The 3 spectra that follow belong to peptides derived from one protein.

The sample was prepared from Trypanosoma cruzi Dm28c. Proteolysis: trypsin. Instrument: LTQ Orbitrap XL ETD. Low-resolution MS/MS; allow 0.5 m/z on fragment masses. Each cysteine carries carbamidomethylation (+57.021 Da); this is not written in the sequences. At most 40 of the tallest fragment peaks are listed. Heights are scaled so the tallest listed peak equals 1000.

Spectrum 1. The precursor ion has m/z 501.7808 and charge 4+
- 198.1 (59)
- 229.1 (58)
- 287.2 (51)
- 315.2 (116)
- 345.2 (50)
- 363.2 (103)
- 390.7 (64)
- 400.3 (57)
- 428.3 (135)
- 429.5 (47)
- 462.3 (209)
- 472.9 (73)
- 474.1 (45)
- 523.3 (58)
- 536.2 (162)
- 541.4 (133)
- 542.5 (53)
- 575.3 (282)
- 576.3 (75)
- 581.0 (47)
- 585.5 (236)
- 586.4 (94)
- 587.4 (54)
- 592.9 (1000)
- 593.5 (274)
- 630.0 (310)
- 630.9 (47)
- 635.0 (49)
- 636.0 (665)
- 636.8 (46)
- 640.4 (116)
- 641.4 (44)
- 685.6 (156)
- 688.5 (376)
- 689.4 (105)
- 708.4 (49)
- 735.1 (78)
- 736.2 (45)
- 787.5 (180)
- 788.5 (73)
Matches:
#1 VEGLHVTVPQHVHPDVLK (prob. 0.99)
Fragment assignments: y16^3 592.9, y17^3 636.0, y10^2 585.5, b5 536.2, y12^2 685.6, y13^2 735.1, b2 229.1, y11^2 635.0

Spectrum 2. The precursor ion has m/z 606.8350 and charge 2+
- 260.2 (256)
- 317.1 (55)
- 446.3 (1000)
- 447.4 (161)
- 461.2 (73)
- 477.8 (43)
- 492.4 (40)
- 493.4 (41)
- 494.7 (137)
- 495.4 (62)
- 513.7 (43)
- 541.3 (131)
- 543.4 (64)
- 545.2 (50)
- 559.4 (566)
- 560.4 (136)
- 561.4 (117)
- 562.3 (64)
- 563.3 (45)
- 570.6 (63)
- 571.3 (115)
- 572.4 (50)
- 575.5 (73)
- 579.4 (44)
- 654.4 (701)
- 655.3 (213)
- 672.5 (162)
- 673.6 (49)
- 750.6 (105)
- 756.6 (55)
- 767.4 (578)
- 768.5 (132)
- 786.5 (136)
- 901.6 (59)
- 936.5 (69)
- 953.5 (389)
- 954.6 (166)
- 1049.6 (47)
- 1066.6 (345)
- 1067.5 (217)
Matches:
#1 (-17.03)-QISDNLLWIK (prob. 0.99)
Fragment assignments: y3 446.3, b6 654.4, b7 767.4, y4 559.4, b8 953.5, b9 1066.6, y2 260.2, b9 M+1 1067.5, b6 M+1 655.3, b8 M+1 954.6, y5 672.5, y3 M+1 447.4, y8^2 494.7, y4 M+1 560.4, y6 786.5, b7 M+1 768.5, b5 541.3, b8-NH3 936.5, y7 901.6, y5 M+1 673.6, b9-NH3 1049.6

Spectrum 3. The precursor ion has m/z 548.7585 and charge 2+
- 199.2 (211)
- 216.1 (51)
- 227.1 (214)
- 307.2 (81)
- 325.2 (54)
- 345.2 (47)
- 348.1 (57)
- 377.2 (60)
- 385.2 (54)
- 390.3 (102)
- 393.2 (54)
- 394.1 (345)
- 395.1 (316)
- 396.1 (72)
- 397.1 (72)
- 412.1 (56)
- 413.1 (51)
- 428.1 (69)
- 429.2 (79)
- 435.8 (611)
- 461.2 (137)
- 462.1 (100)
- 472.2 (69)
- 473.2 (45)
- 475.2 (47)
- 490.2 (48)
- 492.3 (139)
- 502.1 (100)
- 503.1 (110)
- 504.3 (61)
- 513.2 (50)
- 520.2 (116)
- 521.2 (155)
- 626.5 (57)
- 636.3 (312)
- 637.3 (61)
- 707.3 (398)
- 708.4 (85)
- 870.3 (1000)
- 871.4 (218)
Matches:
#1 ILYADCEGR (prob. 0.99)
Fragment assignments: y7 870.3, y7^2 435.8, y6 707.3, y5 636.3, y7 M+1 871.4, b2 227.1, a2 199.2, y4 521.2, y8^2 492.3, b4 461.2, b3 390.3, y6 M+1 708.4, y5 M+1 637.3, y6-H2O^2 345.2

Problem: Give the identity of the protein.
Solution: Putative 2-aminoethylphosphonate:pyruvateaminotransferase-likeprotein,putative (TCDM_03984, V5DIW5).

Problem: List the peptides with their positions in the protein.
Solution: QISDNLLWIK (199-208), ILYADCEGR (223-231), VEGLHVTVPQHVHPDVLK (365-382).

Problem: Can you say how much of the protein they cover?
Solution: 37 of 384 amino acid residues (10%).